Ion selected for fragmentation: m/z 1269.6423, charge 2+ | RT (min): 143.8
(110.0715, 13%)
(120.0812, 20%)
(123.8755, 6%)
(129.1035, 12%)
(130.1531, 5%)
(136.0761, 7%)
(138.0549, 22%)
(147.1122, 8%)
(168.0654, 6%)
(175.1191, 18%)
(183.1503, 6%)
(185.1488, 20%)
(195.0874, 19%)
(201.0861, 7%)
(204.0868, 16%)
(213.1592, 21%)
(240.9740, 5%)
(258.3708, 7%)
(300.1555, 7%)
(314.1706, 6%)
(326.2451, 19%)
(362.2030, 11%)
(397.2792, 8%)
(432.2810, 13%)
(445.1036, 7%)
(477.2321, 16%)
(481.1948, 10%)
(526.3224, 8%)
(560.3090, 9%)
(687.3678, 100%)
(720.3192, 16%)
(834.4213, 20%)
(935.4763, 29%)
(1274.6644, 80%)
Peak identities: imm(F) = 120.0812; y1-H2O+ = 129.1035; imm(Y) = 136.0761; y1+ = 147.1122; AE internal = 201.0861; b2+ = 213.1592; LAE internal = 314.1706; b3+ = 326.2451; y3+ = 362.2030; b4+ = 397.2792; y4+ = 477.2321; b5+ = 526.3224; y6+ = 687.3678; y7+ = 834.4213; y8+ = 935.4763; y11+ = 1274.6644
Proposed sequence: VILAEFDYNAQPLETFPIDQSK
Confidence: 99%
PTMs: none
Elemental formula: C117H176N26O37
Calculated mass: 2537.2690 Da
Precursor error: +0.4 ppm
Matched intensity: 64%
Bonds covered: 11 of 21
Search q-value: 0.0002
Protein: Sulfide:quinone oxidoreductase, mitochondrial (SQOR, A0A8V0YSC1)
Taxon: Gallus gallus
Precursor neutral mass: 2537.270 Da
Order not shown by the fragments: V1-I2, F6-Q11, P12-E14, P17-I18, Q20-S21

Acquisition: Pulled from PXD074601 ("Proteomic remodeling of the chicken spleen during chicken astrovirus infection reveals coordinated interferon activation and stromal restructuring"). Organism of origin: Gallus gallus. Experimental condition: strain: specific-pathogen-free White Leghorn; material: spleen; time: 4 days post-infection. The protease used was trypsin. The instrument was Q Exactive.